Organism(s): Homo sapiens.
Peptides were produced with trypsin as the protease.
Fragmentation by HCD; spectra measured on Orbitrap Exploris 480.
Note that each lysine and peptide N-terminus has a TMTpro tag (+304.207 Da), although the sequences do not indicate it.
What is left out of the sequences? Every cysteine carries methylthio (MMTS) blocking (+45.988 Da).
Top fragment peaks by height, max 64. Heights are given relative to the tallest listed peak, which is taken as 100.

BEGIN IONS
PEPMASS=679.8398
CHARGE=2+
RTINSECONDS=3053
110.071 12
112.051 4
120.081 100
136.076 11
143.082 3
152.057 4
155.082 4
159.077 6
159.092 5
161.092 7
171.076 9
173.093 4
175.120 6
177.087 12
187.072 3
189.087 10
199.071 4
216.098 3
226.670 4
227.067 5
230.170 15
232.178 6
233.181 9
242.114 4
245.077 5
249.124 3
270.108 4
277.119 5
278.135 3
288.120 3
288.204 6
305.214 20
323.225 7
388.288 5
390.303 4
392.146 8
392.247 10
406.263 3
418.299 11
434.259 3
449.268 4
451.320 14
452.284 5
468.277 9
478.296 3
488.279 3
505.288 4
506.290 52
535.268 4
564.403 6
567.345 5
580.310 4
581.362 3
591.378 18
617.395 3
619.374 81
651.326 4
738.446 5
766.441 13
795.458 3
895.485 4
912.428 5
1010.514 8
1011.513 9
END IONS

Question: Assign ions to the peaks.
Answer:
120.081,imm. F
619.374,b3
506.290,b2
305.214,cleaved tag
591.378,a3
766.441,b4
177.087,y2
392.247,b1
189.087,TS internal
171.076,TS-H2O internal
1011.513,b6 M+1
392.146,FED internal
1010.514,b6
161.092,TS-CO internal
159.077,y2-H2O
227.067,ED-H2O internal
277.119,FE internal
245.077,ED internal
738.446,a4
270.108,DAT-H2O internal
895.485,b5
155.082,AT-H2O internal
173.093,AT internal
478.296,a2
488.279,b2-H2O
187.072,DA internal
249.124,FE-CO internal
278.135,y3
288.120,DAT internal

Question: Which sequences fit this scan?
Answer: SNLFEDATSA
Confidence: 0.99

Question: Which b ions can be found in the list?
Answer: b1, b2, b3, b4, b5 and b6.

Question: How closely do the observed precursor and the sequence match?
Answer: We calculate m/z 679.8416, so the error is -2.6 ppm.